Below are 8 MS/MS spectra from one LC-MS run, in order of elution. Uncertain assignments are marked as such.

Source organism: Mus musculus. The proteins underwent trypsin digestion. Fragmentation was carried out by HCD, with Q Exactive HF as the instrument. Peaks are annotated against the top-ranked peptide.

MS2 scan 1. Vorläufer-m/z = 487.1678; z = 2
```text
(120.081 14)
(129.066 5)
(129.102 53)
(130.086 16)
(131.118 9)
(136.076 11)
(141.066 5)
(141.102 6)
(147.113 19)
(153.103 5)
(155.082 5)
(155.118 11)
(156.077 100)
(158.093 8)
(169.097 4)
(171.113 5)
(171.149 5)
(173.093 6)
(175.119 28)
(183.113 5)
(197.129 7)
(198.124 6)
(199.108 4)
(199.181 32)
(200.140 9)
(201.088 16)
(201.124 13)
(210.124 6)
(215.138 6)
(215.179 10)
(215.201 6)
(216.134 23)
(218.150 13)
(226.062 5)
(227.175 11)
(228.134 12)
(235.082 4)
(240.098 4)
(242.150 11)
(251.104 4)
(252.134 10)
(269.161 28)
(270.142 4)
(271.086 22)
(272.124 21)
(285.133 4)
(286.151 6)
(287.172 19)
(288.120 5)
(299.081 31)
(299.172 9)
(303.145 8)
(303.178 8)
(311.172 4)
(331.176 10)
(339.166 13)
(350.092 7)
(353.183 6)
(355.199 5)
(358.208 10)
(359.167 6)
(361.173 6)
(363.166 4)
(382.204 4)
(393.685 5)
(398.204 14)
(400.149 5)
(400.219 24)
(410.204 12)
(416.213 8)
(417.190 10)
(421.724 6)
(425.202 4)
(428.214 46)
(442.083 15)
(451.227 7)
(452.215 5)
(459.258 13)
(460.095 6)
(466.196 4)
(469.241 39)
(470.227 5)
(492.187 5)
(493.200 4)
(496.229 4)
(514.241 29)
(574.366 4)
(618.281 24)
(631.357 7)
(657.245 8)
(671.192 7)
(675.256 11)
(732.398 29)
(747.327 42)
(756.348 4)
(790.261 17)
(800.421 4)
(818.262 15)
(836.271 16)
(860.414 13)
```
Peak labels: y1 at 156.077, y2 at 303.145, y4 at 417.190, y5 at 514.241, y6 at 675.256, y7 at 836.271, b2 at 299.081, b3 at 460.095, b6 at 671.192, b7 at 818.262, y2-H2O at 285.133, b3-H2O at 442.083, a2 at 271.086, a7 at 790.261, Imm-F at 120.081
Peptide: HC[+58.0055]C[+58.0055]PGGFH (prob. 85%)
Neutral mass: 972.321 Da

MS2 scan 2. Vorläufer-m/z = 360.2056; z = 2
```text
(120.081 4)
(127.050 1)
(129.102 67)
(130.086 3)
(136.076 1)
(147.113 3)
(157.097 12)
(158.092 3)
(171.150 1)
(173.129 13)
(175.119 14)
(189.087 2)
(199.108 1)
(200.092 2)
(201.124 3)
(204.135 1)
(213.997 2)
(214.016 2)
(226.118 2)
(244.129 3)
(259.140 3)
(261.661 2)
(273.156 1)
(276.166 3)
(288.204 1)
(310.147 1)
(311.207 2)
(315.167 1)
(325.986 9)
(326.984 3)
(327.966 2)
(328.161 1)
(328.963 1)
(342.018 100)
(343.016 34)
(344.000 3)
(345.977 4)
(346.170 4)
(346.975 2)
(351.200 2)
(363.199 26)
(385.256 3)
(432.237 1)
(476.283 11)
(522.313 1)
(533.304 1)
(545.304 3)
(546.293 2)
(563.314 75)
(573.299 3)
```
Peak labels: y1 at 175.119, y2 at 276.166, y3 at 363.199, y4 at 476.283, y5 at 563.314, b2 at 157.097, b3 at 244.129, y1-NH3 at 158.092, y2-NH3 at 259.140, y3-NH3 at 346.170, y5-NH3 at 546.293, y5-H2O^2 at 273.156, b3-H2O at 226.118, a2 at 129.102, parent-H2O^2 at 351.200, int SL-CO at 173.129, int ST at 189.087, int SL at 201.124
Peptide: GVSLSTR (prob. 99%)
Formula: C29H54N10O11
Precursor error: -1.0 ppm
Bonds covered: 5 of 6
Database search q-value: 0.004
Neutral mass: 718.397 Da
Order taken from the database: G1-V2

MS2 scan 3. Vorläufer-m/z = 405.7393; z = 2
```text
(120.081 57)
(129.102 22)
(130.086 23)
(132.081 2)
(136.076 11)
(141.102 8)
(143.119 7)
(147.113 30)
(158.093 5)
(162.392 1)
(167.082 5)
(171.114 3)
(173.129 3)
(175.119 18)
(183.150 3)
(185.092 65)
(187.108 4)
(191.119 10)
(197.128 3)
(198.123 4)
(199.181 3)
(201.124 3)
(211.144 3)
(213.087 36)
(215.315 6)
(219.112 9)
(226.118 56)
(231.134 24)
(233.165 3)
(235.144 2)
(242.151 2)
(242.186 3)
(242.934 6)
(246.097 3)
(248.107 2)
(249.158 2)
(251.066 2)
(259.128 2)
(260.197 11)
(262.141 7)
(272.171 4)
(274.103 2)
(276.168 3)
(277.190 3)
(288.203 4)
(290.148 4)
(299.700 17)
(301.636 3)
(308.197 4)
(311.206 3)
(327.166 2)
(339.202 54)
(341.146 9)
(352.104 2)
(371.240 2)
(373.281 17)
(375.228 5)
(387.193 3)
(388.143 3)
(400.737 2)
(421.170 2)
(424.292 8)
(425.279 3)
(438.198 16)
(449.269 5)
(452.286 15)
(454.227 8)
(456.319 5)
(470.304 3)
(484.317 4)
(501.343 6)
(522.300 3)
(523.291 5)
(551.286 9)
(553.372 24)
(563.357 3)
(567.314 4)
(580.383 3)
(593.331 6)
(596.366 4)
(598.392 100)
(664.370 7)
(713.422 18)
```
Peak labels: y1 at 147.113, y2 at 260.197, y3 at 373.281, y4 at 501.343, y5 at 598.392, y5^2 at 299.700, y6 at 713.422, b2 at 213.087, b4 at 438.198, b5 at 551.286, b6 at 664.370, y1-H2O at 129.102, y1-NH3 at 130.086, y2-H2O at 242.186, y4-NH3 at 484.317, b4-NH3 at 421.170, a2 at 185.092, a5 at 523.291, int PQ-CO at 198.123, int PQ at 226.118, int QI at 242.151, int PQI at 339.202, int DPQ at 341.146, int PQIL at 452.286, int DPQI at 454.227
Peptide: PDPQILK (prob. 99%)
Formula: C37H63N9O11
Precursor error: -0.8 ppm
Bonds covered: 6 of 6
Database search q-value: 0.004
Neutral mass: 809.464 Da
Order taken from the database: none

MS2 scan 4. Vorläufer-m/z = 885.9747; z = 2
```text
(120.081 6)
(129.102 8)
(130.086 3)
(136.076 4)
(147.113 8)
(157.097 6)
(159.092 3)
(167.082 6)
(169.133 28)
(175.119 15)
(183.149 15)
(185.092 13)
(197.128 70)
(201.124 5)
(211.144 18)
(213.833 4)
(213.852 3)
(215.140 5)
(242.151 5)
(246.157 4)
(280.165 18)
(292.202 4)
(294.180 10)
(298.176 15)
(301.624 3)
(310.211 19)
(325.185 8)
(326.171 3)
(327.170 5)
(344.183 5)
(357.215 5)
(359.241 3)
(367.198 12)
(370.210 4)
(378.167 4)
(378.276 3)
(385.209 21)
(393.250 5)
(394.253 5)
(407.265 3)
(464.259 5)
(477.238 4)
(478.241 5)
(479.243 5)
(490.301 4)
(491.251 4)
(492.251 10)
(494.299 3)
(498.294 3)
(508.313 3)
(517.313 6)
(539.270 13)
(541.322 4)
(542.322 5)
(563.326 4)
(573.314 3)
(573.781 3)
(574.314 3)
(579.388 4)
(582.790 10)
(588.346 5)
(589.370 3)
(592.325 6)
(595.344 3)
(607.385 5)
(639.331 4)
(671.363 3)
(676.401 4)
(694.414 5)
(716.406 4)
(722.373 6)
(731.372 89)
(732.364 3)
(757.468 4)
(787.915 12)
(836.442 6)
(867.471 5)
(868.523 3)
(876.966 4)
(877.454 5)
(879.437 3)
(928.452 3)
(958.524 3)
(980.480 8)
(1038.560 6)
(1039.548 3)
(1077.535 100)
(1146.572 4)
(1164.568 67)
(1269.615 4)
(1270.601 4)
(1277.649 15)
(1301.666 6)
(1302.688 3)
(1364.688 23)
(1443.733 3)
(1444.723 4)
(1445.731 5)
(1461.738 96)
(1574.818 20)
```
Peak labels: y1 at 175.119, y2 at 246.157, y3 at 359.241, y5 at 517.313, y6 at 588.346, y7 at 716.406, y8 at 879.437, y9 at 980.480, y10 at 1077.535, y10^2 at 539.270, y11 at 1164.568, y11^2 at 582.790, y12 at 1277.649, y12^2 at 639.331, y13 at 1364.688, y14 at 1461.738, y14^2 at 731.372, y15 at 1574.818, y15^2 at 787.915, y16^2 at 836.442, b2 at 197.128, b3 at 310.211, b4 at 407.265, b5 at 494.299, b6 at 607.385, b7 at 694.414, y11-H2O^2 at 573.781, y14-H2O at 1443.733, y14-NH3 at 1444.723, y14-H2O^2 at 722.373, b3-H2O at 292.202, b6-H2O at 589.370, b7-H2O at 676.401, a2 at 169.133, a6 at 579.388, parent-H2O^2 at 876.966, parent-NH3^2 at 877.454, int PS-CO at 157.097, int PS-H2O at 167.082, int PL-CO at 183.149, int PS at 185.092, int SL at 201.124, int PL at 211.144, int TI at 215.140, int LPS-H2O at 280.165, int LPS at 298.176, int PSLS at 385.209, int PLPSL at 508.313, int PLPSLS at 595.344, y14-NH3 M+1 at 1445.731
Peptide: VPLPSLSPTM[+31.9898]QAGTIAR (prob. 90%)
Formula: C76H131N21O25S
Precursor error: +0.2 ppm
Bonds covered: 15 of 16
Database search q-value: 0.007
Neutral mass: 1769.935 Da
Order taken from the database: G13-T14

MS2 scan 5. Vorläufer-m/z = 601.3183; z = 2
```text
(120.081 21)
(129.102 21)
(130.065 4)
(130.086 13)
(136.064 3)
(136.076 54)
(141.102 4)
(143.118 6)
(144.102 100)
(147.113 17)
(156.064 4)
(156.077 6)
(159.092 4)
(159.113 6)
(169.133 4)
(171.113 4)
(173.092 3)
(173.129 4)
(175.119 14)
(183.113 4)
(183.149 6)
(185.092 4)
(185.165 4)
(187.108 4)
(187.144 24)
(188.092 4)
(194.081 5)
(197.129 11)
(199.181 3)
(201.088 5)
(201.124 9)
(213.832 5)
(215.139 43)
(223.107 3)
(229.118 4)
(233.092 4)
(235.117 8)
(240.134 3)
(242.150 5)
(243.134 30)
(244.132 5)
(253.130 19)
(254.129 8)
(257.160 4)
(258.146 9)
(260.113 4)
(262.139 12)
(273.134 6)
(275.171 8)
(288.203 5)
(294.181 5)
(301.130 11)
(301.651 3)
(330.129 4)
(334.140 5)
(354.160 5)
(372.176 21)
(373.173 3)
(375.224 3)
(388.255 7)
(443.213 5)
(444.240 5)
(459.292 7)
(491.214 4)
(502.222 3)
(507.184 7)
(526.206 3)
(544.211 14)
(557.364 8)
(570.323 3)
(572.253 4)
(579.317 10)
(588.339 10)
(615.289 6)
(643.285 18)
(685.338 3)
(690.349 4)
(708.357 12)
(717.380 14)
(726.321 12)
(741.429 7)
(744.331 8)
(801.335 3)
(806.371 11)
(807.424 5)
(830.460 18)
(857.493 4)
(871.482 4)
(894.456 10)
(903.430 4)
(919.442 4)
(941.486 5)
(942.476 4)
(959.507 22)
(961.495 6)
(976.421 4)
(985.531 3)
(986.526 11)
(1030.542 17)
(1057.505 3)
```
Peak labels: y1 at 147.113, y2 at 275.171, y3 at 388.255, y4 at 459.292, y5 at 588.339, y6 at 717.380, y7 at 830.460, y8 at 959.507, b2 at 243.134, b3 at 372.176, y1-H2O at 129.102, y1-NH3 at 130.086, y2-H2O at 257.160, y2-NH3 at 258.146, y5-H2O at 570.323, y8-H2O at 941.486, y8-NH3 at 942.476, a2 at 215.139, int EEA at 330.129, int LEEA at 443.213
Peptide: LT[+27.9949]ELEEALQK (prob. 45%) / [+27.9949]-LTELEEALQK (prob. 40%)
Neutral mass: 1200.622 Da

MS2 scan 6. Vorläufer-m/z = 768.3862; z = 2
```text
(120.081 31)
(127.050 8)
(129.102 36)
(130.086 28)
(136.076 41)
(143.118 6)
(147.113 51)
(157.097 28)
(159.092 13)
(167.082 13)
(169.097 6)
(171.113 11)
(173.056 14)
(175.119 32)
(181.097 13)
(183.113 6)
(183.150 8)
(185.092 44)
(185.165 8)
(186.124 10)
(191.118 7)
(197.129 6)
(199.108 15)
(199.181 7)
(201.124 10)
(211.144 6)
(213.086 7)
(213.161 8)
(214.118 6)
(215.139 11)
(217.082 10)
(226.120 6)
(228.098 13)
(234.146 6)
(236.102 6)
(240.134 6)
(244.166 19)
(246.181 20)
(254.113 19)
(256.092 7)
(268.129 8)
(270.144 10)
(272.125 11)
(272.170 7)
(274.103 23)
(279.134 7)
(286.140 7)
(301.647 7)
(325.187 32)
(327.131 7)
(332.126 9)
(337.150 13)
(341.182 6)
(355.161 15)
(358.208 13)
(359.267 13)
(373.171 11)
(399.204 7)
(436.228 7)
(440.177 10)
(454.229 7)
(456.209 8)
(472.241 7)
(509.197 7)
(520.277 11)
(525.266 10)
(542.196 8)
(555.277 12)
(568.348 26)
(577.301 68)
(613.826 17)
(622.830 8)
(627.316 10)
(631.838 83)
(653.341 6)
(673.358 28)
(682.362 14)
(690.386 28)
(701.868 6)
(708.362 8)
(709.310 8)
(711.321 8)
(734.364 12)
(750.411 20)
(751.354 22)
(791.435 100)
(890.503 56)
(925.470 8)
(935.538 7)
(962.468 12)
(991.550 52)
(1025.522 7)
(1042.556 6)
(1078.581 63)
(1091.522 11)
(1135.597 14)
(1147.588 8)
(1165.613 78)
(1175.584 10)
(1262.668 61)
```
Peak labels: y1 at 147.113, y2 at 246.181, y3 at 359.267, y4 at 520.277, y5 at 577.301, y6 at 690.386, y7 at 791.435, y8 at 890.503, y9 at 991.550, y10 at 1078.581, y11 at 1165.613, y12 at 1262.668, y12^2 at 631.838, y13^2 at 682.362, b2 at 173.056, b3 at 274.103, y1-H2O at 129.102, y1-NH3 at 130.086, y6-NH3 at 673.358, y12-H2O^2 at 622.830, b3-H2O at 256.092, b5-H2O at 440.177, int LG-CO at 143.118, int PS-CO at 157.097, int PS-H2O at 167.082, int LG at 171.113, int TP-H2O at 181.097, int TV-H2O at 183.113, int PS at 185.092, int LV-CO at 185.165, int TL-H2O at 197.129, int TP at 199.108, int TV at 201.124, int LV at 213.161, int TL at 215.139, int DT at 217.082, int PSS-H2O at 254.113, int TPS-H2O at 268.129, int PSS at 272.125, int TPS at 286.140, int LGC[+58.0055] at 332.126, int TPSS at 373.171, int PSSTV at 472.241
Peptide: GDTPSSTVTLGC[+58.0055]LVK (prob. 90%)
Neutral mass: 1534.758 Da

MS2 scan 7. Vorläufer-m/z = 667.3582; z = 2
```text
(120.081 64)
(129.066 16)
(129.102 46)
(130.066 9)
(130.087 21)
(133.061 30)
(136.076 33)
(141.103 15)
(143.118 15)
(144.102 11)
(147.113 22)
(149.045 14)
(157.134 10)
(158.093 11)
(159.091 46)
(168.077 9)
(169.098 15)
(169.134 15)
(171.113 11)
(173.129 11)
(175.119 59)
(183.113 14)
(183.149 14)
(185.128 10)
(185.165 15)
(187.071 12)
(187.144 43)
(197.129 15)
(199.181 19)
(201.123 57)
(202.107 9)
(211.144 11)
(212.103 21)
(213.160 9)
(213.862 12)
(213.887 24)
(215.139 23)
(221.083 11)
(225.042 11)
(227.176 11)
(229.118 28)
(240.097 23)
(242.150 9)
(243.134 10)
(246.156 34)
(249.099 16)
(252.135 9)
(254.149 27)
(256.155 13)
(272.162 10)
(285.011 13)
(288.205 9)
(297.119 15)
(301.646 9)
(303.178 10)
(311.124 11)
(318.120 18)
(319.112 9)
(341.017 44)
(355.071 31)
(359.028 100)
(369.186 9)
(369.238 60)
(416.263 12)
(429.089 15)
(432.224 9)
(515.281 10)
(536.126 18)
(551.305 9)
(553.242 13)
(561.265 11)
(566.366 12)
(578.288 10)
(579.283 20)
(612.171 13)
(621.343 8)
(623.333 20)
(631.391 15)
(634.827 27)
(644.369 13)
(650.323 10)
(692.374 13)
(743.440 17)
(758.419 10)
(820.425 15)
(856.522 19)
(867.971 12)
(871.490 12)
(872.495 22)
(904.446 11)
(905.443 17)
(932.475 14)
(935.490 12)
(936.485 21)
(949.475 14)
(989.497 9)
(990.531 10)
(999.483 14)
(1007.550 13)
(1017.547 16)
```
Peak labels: y1 at 175.119, y2 at 246.156, y6 at 692.374, y7 at 820.425, y8 at 949.475, b3 at 272.162, y1-NH3 at 158.093, y11-NH3^2 at 623.333, b3-H2O at 254.149, Imm-F at 120.081
Peptide: ASLLEQALFN[+0.9840]AR (prob. 80%)
Neutral mass: 1332.702 Da

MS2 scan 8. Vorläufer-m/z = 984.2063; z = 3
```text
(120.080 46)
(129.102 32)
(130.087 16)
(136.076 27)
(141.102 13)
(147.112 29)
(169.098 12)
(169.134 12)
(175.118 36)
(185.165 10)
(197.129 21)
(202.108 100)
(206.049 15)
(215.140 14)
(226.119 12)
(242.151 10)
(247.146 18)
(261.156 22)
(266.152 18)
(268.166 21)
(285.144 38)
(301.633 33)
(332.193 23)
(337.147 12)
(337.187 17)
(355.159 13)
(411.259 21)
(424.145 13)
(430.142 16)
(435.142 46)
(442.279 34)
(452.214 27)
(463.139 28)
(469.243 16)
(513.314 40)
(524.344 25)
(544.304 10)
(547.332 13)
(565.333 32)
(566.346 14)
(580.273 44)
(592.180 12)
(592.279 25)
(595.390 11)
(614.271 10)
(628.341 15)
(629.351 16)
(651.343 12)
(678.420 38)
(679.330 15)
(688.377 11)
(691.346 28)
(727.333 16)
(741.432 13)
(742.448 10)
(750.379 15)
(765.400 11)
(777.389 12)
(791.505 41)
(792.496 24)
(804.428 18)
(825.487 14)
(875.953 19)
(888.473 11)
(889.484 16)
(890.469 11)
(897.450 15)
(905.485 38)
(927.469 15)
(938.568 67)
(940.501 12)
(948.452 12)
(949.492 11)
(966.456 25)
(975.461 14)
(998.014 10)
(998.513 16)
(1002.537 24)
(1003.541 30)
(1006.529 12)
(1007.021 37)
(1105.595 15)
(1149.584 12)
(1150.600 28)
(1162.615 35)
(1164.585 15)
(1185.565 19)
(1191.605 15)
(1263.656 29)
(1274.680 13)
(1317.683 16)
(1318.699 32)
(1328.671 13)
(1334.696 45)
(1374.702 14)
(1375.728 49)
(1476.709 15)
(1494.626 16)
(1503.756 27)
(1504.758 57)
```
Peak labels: y1 at 147.112, y2 at 261.156, y3 at 332.193, y5 at 592.279, y6 at 691.346, y7 at 804.428, y8 at 905.485, y10 at 1105.595, y11 at 1162.615, y12 at 1263.656, y13 at 1334.696, y20^2 at 1007.021, b2 at 197.129, b3 at 268.166, b6 at 565.333, b7 at 678.420, b8 at 791.505, b9 at 938.568, y1-H2O at 129.102, y1-NH3 at 130.087, y13-NH3 at 1317.683, y19-H2O^2 at 949.492, y20-H2O^2 at 998.014, y20-NH3^2 at 998.513, a2 at 169.134, int PPA at 266.152, int PPAA at 337.187, int PAAD at 355.159, int PTVL at 411.259, int PPAAD at 452.214, int PTVLI at 524.344, int PPAADQ at 580.273, Imm-F at 120.080
Peptide: PVAPTVLIFPPAADQVATGTVTIVC[+58.0055]VANK (prob. 90%)
Neutral mass: 2949.597 Da